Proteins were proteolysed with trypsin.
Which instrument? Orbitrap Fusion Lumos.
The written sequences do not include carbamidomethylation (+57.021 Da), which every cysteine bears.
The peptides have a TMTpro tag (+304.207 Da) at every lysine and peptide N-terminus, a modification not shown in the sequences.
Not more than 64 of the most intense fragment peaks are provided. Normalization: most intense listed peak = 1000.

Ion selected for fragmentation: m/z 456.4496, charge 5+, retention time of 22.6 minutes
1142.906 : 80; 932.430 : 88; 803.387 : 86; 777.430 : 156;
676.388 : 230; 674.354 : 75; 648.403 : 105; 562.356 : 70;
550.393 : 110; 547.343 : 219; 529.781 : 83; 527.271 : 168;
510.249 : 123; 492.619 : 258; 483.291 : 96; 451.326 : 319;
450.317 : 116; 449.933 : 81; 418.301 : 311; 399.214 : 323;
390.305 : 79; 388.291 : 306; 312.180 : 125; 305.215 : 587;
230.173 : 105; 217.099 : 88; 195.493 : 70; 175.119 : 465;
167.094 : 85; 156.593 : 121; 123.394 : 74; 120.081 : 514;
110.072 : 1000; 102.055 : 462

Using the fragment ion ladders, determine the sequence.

The precursor at m/z 456.4496 with charge 5+ has a neutral mass of 2277.212 Da.

The y-ion series, read from the C-terminus, with a start of 19.018 (water plus a proton):
y1 175.119: +156.101 = R
y2 312.180: +137.061 = H
y3 399.214: +87.034 = S
y4 527.271: +128.057 = Q
y6 803.387: +276.116 = tentatively E + F, order unknown
y7 932.430: +129.043 = E
Mass difference, last y ion to MH+: 1345.79 = a gap (residues unknown)

Take a proton (1.007) as the start and read the b series from the N-terminus:
b1 418.301: +417.294 = L/I with the terminal +304.21
b2 547.343: +129.042 = E
b3 676.388: +129.045 = E
b4 777.430: +101.042 = T

Given the precursor mass, the b ion at 777.430 and the y ion at 932.430 break bonds that are 569.37 apart: tentatively H + K(+304.21), order unknown

Combined: LEET{569.37}E{276.116}QSHR. These steps give only the mass of each gap. L is written for L/I.

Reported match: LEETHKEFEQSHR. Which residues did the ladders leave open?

- HK[TMTpro]: calculated 569.361, observed 569.37
- FE: calculated 276.111, observed 276.116
Peptide mass: 2277.200 Da (calculated).

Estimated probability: 99%
Interpreted peaks: imm(E) (102.055); imm(H) (110.072); imm(F) (120.081); y2(2+) (156.593); y1 (175.119); tag ion (305.215); y2 (312.180); a1 (390.305); y3 (399.214); b1 (418.301); b7(3+) (492.619); y4-NH3 (510.249); y4 (527.271); b2 (547.343); internal KE (562.356); y8-NH3(2+) (674.354); b3 (676.388); b4 (777.430); y6 (803.387); y7 (932.430)